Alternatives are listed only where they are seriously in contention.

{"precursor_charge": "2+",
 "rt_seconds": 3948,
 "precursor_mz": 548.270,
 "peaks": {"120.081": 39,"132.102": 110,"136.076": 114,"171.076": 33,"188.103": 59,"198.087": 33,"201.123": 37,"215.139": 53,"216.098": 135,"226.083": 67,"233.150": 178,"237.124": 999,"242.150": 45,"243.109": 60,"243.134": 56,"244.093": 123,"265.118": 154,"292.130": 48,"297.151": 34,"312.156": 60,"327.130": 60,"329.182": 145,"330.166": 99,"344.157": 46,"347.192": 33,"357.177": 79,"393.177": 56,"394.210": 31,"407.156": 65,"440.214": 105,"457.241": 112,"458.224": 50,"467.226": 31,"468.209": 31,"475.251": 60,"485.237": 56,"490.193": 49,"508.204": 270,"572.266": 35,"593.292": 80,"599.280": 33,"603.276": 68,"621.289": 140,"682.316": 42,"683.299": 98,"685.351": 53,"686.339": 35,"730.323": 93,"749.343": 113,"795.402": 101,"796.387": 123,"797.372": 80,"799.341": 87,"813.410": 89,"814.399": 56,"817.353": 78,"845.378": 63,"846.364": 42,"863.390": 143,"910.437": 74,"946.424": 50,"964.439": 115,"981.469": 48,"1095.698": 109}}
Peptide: TYQDIQNTI
P(correct): 0.99
Could also be: none found
Calculated mass: 1094.5244 Da
Share of listed intensity explained: 73%
Bonds covered: 7 of 8
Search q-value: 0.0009
Source protein: DNA-directed RNA polymerase II subunit RPB1 (POLR2A, P24928)
Position in protein: 698-706
Organism: Homo sapiens
Order not fixed by the main ion series: T1-Y2
What each peak is: {"y1": 132.102, "Y immonium": 136.076, "internal NT-28": 188.103, "internal NT-18": 198.087, "y2-18": 215.139, "internal NT": 216.098, "y2": 233.150, "a2": 237.124, "internal IQ": 242.150, "internal QN": 243.109, "internal QD": 244.093, "b2": 265.118, "internal YQ": 292.130, "y3-18": 329.182, "y3-17": 330.166, "internal QNT": 344.157, "y3": 347.192, "internal QDI": 357.177, "b3": 393.177, "internal YQD": 407.156, "y4-18": 457.241, "y4-17": 458.224, "y4": 475.251, "internal QDIQ": 485.237, "b4-18": 490.193, "b4": 508.204, "a5": 593.292, "b5-18": 603.276, "b5": 621.289, "y6-18": 685.351, "y6-17": 686.339, "b6": 749.343, "y7-18": 813.410, "y7-17": 814.399, "b7-18": 845.378, "b7-17": 846.364, "b7": 863.390, "b8-18": 946.424, "b8": 964.439}

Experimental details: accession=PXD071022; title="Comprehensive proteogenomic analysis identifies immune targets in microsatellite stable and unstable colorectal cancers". The sample was sourced from Homo sapiens. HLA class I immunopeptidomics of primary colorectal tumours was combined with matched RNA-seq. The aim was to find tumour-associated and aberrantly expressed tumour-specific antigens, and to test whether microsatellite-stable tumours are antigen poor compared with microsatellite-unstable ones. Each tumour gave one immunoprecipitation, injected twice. There was no protease digestion in this experiment. Instrument = Orbitrap Ascend.